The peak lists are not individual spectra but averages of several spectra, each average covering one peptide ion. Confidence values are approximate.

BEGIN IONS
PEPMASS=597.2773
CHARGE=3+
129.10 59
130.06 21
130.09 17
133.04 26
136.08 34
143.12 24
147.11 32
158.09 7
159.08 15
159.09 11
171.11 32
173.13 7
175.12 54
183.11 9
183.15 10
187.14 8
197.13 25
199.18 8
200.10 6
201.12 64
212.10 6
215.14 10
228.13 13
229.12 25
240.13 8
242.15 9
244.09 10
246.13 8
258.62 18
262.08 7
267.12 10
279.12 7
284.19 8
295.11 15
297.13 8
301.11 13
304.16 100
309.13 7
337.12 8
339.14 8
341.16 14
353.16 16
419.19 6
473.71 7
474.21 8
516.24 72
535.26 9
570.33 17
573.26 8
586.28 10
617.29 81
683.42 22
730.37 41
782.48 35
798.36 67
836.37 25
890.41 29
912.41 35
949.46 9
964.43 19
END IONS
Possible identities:
1. QLENWGATC[+57.0215]ITPDER 99%
PTMs: carbamidomethylation on C9 | Chemical formula: C75H116N22O27S | Explained intensity: 35% | Bonds covered: 8 of 14 | Organism: Escherichia coli | Stretches of unproven order: Q1-L2, E3-T8
Peak labels:
304.16 y2
617.29 y5
516.24 y4
175.12 y1
730.37 y6
890.41 y7
133.04 immonium C(cam)
258.62 y4²⁺
159.09 immonium W
242.15 b2
158.09 y1-NH3
419.19 y3

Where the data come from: Sample: Escherichia coli. Fragmentation mode: HCD.